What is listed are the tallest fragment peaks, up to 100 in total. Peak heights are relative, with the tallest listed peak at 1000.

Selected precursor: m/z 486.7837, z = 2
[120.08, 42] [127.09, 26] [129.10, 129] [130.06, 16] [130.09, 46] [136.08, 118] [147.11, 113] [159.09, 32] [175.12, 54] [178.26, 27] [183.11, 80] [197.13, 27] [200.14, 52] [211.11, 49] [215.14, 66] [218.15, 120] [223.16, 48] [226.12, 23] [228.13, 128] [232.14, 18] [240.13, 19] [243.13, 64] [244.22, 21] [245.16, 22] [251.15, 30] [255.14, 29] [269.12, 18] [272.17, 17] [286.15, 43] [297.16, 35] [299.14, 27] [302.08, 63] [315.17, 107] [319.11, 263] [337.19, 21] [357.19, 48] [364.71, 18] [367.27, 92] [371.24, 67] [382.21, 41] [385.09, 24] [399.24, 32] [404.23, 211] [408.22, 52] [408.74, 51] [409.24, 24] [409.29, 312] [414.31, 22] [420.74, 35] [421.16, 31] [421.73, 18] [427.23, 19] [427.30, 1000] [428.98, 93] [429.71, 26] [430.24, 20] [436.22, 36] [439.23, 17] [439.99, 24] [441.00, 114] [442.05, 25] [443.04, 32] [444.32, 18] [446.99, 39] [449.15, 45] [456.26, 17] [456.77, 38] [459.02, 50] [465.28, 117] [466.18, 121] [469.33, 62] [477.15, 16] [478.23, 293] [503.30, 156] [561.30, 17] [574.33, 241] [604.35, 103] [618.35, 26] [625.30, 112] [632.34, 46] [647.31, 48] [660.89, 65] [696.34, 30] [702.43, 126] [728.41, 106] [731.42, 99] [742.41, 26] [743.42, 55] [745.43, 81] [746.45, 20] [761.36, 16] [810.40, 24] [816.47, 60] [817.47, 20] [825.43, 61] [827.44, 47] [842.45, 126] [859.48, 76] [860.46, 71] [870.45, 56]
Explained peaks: {"147.11": "y1 +K", "218.15": "y2 +A", "404.23": "y3 +W", "503.30": "y4 +V", "574.33": "y5 +A", "745.43": "y6 +K(+43.01)", "859.48": "y7 +N", "430.24": "y7++", "228.13": "b2 +LN", "399.24": "b3 +K(+43.01)", "129.10": "y1-H2O", "130.09": "y1-NH3", "728.41": "y6-NH3", "364.71": "y6-NH3++", "842.45": "y7-NH3", "421.73": "y7-NH3++", "211.11": "b2-NH3", "382.21": "b3-NH3", "200.14": "a2", "371.24": "a3", "357.19": "internal NK(+43.01)A", "456.26": "internal NK(+43.01)AV", "159.09": "immonium W"}
Ranking:
#1 LNK(+43.01)AVWAK, 0.90
PTMs: carbamylation on K3; Chemical formula: C45H73N13O11; Precursor error: -2.5 ppm; Explained intensity: 27%; Backbone bonds with an ion: 7 of 7; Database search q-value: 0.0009; Protein match: Large ribosomal subunit protein eL31 (Rpl31, P62900); Protein's organism: Mus musculus; Neutral mass: 971.553 Da

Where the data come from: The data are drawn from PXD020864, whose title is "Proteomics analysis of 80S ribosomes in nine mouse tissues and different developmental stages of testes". The sample was obtained from Mus musculus. Experimental condition: material: kidney; time: adult; extract: 80S ribosome (monosome) proteins. The digest was prepared with trypsin. Instrument: Orbitrap Fusion Lumos (fragmentation by HCD).